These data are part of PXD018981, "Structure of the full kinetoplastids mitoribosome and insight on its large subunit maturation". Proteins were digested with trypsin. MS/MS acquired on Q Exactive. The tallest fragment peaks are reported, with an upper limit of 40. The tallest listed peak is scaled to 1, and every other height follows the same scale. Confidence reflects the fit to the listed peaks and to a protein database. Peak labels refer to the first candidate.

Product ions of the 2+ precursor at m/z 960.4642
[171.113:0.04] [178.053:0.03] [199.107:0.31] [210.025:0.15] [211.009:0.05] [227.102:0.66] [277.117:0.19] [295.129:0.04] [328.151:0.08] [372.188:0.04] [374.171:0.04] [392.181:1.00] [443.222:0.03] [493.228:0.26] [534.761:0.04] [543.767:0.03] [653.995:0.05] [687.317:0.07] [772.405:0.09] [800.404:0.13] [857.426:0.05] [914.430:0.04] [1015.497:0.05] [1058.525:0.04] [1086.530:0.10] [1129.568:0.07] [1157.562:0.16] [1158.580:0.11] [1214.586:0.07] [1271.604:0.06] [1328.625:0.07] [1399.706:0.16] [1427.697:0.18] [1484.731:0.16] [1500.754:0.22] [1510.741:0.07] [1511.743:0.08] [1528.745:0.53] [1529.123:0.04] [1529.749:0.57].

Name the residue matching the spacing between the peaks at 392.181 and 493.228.
Difference 101.047, in line with threonine (T) (residue mass 101.048).

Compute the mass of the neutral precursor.
Neutral mass = 2 × (m/z − 1.00728) = 1918.914 Da.

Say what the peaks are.
y2 = 295.129, y3 = 392.181, y4 = 493.228, b8 = 687.317, b9 = 800.404, b10 = 857.426, b12 = 1015.497, b13 = 1086.530, b13++ = 543.767, b14 = 1157.562, b15 = 1214.586, b16 = 1271.604, b17 = 1328.625, b18 = 1427.697, b19 = 1528.745, y2-H2O = 277.117, y3-H2O = 374.171, b13-H2O++ = 534.761, b19-H2O = 1510.741, a9 = 772.405, a14 = 1129.568, a18 = 1399.706, a19 = 1500.754, int. IG = 171.113, int. TP = 199.107, int. PE = 227.102, int. TPE = 328.151, b19-H2O iso1 = 1511.743, b19 iso1 = 1529.749

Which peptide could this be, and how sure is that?
RGGSGTGNIGGTAAGGGVTPEF [very strong, 99%]

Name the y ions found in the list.
y2, y3 and y4.

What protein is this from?
Uncharacterized protein (C3747_112g143, A0A2V2WD99, Trypanosoma cruzi), residues 657 to 678.

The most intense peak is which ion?
The annotation at m/z 392.181 is y3, which stands for the last 3 residues (PEF), charge 1+.

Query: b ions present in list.
b8, b9, b10, b12, b13, b14, b15, b16, b17, b18 and b19.